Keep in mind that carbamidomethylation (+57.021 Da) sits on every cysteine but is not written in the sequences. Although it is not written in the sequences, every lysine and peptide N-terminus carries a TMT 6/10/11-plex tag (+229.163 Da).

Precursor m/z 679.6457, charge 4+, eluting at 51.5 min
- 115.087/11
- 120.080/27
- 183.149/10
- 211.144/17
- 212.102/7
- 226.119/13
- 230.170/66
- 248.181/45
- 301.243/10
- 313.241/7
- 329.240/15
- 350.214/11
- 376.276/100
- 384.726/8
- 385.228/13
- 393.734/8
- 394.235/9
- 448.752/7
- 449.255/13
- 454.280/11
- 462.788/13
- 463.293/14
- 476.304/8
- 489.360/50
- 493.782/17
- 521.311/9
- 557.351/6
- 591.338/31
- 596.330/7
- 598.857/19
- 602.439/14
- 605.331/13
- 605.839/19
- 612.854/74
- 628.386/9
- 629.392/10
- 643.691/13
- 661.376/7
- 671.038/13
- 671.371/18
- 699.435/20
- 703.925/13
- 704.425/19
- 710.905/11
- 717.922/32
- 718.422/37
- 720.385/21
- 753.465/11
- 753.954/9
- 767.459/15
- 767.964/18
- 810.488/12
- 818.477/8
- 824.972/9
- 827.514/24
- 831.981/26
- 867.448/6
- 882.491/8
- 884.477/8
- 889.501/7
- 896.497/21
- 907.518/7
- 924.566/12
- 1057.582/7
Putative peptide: VFDEFKPLVEEPQN(-17.03)LIK (prob. 45%) / VFDEFKPLVEEPQ(-17.03)NLIK (prob. 30%)
Precursor neutral mass: 2714.554 Da
Matched peaks for the first candidate:
m/z 120.080: imm. F
m/z 183.149: PL-CO internal
m/z 211.144: PL internal
m/z 226.119: PQ internal
m/z 230.170: tag ion
m/z 301.243: a1
m/z 329.240: b1
m/z 376.276: y1
m/z 454.280: y6-NH3^2
m/z 462.788: y6^2
m/z 463.293: y6^2 iso1
m/z 476.304: b2
m/z 489.360: y2
m/z 591.338: b3
m/z 602.439: y3
m/z 612.854: b6^2
m/z 661.376: b7^2
m/z 717.922: b8^2
m/z 718.422: b8^2 iso1
m/z 720.385: b4
m/z 767.459: b9^2
m/z 767.964: b9^2 iso1
m/z 810.488: y5-NH3
m/z 827.514: y5
m/z 831.981: b10^2
m/z 867.448: b5
m/z 896.497: b11^2
m/z 924.566: y6
m/z 1057.582: b14^2

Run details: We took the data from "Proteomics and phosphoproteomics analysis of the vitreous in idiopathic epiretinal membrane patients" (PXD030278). Sample organism: Homo sapiens. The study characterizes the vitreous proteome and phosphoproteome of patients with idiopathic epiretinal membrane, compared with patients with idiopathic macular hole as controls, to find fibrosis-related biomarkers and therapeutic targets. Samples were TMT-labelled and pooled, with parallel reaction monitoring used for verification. Enzyme used for proteolysis: trypsin. Instrument: Orbitrap Exploris 480; fragmentation: HCD.